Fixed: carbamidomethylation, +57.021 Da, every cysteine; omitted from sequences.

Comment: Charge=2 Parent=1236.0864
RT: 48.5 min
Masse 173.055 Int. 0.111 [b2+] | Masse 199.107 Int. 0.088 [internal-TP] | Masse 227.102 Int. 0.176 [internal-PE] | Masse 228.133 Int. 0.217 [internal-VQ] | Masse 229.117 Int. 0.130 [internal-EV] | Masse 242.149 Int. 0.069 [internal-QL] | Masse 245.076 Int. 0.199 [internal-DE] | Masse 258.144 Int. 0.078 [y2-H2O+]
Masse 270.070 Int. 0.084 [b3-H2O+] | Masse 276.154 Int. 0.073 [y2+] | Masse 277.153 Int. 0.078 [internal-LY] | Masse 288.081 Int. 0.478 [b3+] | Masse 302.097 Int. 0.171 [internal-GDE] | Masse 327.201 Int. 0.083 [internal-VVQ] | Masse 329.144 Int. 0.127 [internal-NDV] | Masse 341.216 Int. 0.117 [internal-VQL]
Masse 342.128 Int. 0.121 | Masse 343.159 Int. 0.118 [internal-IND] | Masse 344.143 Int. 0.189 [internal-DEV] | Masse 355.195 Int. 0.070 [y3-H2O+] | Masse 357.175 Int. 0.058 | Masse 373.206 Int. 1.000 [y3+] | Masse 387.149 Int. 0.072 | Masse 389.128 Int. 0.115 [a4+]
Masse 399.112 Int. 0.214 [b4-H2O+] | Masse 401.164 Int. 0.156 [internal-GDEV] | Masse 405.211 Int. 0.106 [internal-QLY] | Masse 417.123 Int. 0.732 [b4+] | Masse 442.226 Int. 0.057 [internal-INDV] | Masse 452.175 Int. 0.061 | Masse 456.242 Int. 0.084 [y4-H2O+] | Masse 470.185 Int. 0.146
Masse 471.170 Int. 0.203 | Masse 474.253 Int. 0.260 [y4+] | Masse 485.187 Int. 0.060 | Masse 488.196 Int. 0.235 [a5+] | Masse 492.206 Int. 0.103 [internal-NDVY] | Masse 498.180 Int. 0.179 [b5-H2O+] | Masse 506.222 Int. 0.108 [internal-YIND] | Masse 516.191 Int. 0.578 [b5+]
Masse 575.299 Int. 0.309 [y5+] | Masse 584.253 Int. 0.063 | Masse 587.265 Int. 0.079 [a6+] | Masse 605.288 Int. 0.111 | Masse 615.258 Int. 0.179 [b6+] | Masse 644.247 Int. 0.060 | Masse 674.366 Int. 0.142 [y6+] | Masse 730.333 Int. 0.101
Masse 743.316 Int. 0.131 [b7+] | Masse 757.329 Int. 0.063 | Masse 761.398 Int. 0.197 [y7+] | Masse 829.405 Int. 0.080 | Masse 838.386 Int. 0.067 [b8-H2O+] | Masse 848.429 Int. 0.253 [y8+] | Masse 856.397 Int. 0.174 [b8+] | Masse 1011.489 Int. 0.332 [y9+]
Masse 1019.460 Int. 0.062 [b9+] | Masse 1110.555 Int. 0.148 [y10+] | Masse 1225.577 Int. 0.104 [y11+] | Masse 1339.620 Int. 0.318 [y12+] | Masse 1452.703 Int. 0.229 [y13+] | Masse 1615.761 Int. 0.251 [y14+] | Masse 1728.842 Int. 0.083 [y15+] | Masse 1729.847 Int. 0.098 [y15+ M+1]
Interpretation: DGDEVVQLYINDVYSSVTTPEK 99%
Molecular formula: C108H167N25O41
Precursor error: -6.8 ppm
Intensity explained: 89%
Bonds covered: 19 of 21
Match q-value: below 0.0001
From protein: Candidate beta-glycosidase Glycoside hydrolase family 3 (Fjoh_2042, A5FI94)
Species: Flavobacterium johnsoniae
Stretches of unproven order: D1-G2, E21-K22

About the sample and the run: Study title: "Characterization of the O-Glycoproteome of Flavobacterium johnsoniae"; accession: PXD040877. Sample source (organism): Flavobacterium johnsoniae UW101. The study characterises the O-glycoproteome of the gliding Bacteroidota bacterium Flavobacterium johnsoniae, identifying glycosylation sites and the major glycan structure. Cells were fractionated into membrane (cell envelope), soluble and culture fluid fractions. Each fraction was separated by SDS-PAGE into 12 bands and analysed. Sample conditions: strain: UW101; material: soluble fraction; extract: SDS-PAGE gel bands, trypsin digest. Proteins were subjected to digestion with trypsin. The peptides were measured on Orbitrap Fusion Lumos.